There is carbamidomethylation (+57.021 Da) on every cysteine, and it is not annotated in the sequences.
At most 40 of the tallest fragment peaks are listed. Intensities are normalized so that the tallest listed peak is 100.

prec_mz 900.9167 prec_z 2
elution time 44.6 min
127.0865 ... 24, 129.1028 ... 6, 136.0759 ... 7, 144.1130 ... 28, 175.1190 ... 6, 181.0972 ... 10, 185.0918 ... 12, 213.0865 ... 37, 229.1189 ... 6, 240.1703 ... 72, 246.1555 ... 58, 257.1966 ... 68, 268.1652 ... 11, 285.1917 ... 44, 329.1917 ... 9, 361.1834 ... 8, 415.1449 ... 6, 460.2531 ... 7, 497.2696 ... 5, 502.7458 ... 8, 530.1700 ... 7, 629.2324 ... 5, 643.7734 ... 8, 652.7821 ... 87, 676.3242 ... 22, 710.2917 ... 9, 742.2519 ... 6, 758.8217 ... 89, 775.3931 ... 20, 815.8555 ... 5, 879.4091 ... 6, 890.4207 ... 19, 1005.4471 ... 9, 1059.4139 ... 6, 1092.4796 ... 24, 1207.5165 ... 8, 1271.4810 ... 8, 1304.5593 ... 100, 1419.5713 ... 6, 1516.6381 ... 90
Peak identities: 175.12 -> y1 +R; 246.16 -> y2 +A; 361.18 -> y3 +D; 460.25 -> y4 +V; 676.32 -> y6 +SE; 775.39 -> y7 +V; 890.42 -> y8 +D; 1005.45 -> y9 +D; 1092.48 -> y10 +S; 1207.52 -> y11 +D; 1304.56 -> y12 +P; 652.78 -> y12++; 710.29 -> y13++ +D; 1516.64 -> y14 +P; 758.82 -> y14++; 285.19 -> b2 +[Carbamyl]-KI; 497.27 -> b4 +PD; 643.77 -> y12-H2O++; 268.17 -> b2-NH3; 144.11 -> a1; 257.20 -> a2; 185.09 -> int(PD-CO); 213.09 -> int(PD); 229.12 -> int(EV); 415.14 -> int(DPDS); 530.17 -> int(PDSDD)
Assignment: [Carbamyl]-KIPDPDSDDVSEVDAR
Estimated confidence: 99%
Modifications: carbamylation on the N-terminus; Calculated monoisotopic mass: 1799.8174 Da; Explained intensity: 81%; Bonds covered: 13 of 15; From protein: SWI/SNF-related matrix-associated actin-dependent regulator of chromatin subfamily A member 4 (SMARCA4, P51532); Residues: 689-704; Observed mass: 1799.819 Da

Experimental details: Organism(s): Homo sapiens. Experimental condition: strain: LoVo. Proteolysis: trypsin. The peptide ions were fragmented by HCD.